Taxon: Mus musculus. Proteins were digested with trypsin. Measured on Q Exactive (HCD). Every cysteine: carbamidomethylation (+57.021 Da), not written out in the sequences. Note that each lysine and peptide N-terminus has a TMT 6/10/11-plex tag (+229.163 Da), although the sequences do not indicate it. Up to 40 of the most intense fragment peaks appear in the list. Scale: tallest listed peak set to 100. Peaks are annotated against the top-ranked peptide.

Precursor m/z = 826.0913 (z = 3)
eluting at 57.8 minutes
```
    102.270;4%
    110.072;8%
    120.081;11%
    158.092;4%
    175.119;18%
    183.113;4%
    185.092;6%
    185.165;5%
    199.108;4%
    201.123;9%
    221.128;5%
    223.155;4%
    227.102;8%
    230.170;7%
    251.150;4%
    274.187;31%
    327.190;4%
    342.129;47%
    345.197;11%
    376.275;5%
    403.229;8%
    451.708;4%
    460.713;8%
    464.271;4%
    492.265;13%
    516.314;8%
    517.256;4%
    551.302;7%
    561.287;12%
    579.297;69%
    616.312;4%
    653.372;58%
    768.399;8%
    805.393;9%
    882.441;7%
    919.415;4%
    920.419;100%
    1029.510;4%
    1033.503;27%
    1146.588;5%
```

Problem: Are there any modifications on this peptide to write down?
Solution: Yes, specifically deamidation on N14.

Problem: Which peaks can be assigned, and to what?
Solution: {"110.072": "H immonium", "120.081": "F immonium", "158.092": "y1-NH3", "175.119": "y1", "183.113": "internal-VT-H2O", "185.092": "internal-SP", "199.108": "internal-PE-CO", "201.123": "internal-VT", "223.155": "internal-HI-CO", "227.102": "internal-PE", "230.170": "tag ion", "251.150": "internal-HI", "274.187": "y2", "327.190": "y5^2", "342.129": "internal-PED", "345.197": "b1", "403.229": "y3", "464.271": "a2", "492.265": "b2", "516.314": "y4", "551.302": "a3", "561.287": "b3-H2O", "579.297": "b3", "616.312": "y10^2", "653.372": "y5", "768.399": "y6", "805.393": "b5", "882.441": "y7", "920.419": "b6", "1029.510": "y8", "1033.503": "b7", "1146.588": "b8"}

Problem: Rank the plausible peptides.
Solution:
1) DFSPEDIIVTTFNN(deam)HIEVR - 0.99